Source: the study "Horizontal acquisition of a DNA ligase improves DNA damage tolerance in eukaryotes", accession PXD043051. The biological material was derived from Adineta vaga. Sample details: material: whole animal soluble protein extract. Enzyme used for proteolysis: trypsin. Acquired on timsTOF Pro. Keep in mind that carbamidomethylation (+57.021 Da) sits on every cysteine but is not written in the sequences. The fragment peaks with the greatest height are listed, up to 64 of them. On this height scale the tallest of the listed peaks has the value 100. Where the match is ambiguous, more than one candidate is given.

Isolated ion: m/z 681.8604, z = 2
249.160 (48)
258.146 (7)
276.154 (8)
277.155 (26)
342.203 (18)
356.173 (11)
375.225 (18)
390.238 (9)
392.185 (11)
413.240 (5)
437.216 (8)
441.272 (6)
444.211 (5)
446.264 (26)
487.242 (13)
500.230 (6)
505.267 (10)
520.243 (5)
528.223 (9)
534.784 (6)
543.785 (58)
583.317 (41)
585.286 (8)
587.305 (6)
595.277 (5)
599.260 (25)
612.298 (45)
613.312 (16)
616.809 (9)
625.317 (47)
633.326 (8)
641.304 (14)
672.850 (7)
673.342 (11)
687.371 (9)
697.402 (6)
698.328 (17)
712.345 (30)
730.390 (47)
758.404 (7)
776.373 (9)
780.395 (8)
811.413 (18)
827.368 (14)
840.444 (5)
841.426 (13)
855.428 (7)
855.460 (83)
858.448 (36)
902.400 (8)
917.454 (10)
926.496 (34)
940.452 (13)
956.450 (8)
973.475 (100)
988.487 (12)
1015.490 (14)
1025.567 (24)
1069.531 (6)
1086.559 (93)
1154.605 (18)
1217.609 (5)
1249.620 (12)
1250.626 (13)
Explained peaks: y2 at 276.154, y3 at 375.225, y4 at 446.264, y5 at 583.317, y6 at 730.390, y7 at 858.448, y8 at 973.475, y8++ at 487.242, y9 at 1086.559, y9++ at 543.785, y10 at 1249.620, y10++ at 625.317, b2 at 277.155, b3 at 390.238, b4 at 505.267, b5 at 633.326, b6 at 780.395, b7 at 917.454, b8 at 988.487, y2-H2O at 258.146, y7-H2O at 840.444, y7-NH3 at 841.426, y8-NH3 at 956.450, a2 at 249.160, precursor-H2O++ at 672.850, precursor-NH3++ at 673.342, int. FHA at 356.173, int. YLD at 392.185, int. HAVE at 437.216, int. YLDQ at 520.243, int. DQFH at 528.223, y10 isotope at 1250.626
Top candidate: LYLDQFHAVEK, probability 99%
Mods: none
Chemical formula: C64H95N15O18
Theoretical neutral mass: 1361.6980 Da
Share of listed intensity explained: 60%
Cleavages seen: 9 of 10